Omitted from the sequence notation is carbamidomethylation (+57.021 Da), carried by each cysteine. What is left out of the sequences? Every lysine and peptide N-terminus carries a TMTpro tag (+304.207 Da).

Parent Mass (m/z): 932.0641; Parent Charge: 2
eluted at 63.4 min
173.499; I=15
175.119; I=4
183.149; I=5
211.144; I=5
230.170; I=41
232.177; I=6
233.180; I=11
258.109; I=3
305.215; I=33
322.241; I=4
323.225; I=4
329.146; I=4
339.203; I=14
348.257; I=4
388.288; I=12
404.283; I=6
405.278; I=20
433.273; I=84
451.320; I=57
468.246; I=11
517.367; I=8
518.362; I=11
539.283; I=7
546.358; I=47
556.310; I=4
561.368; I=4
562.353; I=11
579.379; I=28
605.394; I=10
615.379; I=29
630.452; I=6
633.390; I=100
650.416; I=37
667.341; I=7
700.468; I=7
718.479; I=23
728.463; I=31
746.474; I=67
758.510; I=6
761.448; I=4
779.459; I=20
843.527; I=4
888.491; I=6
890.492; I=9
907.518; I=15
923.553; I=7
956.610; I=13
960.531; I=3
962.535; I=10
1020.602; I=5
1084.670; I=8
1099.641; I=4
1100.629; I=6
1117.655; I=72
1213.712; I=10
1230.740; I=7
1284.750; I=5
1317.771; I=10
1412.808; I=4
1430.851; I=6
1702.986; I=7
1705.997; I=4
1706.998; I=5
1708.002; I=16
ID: QLSLPLQEAQK (confidence 99%)
Formula: C71[13C]14H145N17[15N]4O24
Mass error: +0.8 ppm
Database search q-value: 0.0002
Precursor neutral mass: 1862.114 Da
Order not shown by the fragments: none
Identified fragments:
* 633.390 = b(3)
* 433.273 = b(1)
* 1117.655 = y(7)
* 746.474 = b(4)
* 451.320 = y(1)
* 546.358 = b(2)
* 650.416 = y(3)
* 305.215 = cleaved tag
* 728.463 = b(4)-H2O
* 615.379 = b(3)-H2O
* 579.379 = y(2)
* 718.479 = a(4)
* 405.278 = a(1)
* 779.459 = y(4)
* 907.518 = y(5)
* 339.203 = int(PLQ)
* 956.610 = b(6)
* 518.362 = a(2)
* 468.246 = int(PLQE)
* 562.353 = y(2)-NH3
* 605.394 = a(3)
* 1213.712 = b(8)
* 1317.771 = y(9)
* 890.492 = y(5)-NH3
* 1084.670 = b(7)
* 923.553 = prec-NH3^2+
* 539.283 = int(PLQEA)
* 1230.740 = y(8)
* 667.341 = int(PLQEAQ)
* 1430.851 = y(10)
* 1100.629 = y(7)-NH3
* 1284.750 = b(9)
* 1020.602 = y(6)
* 183.149 = int(LP-CO)
* 211.144 = int(LP)
* 1412.808 = b(10)
* 329.146 = int(QEA)
* 561.368 = y(2)-H2O
* 761.448 = y(4)-H2O
* 843.527 = b(5)
* 1099.641 = y(7)-H2O
* 258.109 = int(QE)

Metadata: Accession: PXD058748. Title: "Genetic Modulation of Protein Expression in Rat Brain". The sample is from Rattus norvegicus. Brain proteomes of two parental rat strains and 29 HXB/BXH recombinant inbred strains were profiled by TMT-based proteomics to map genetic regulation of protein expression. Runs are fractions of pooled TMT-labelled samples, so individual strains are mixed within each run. Conditions of this sample: material: whole brain. The proteins had been digested by trypsin. Acquired on Orbitrap Fusion with HCD.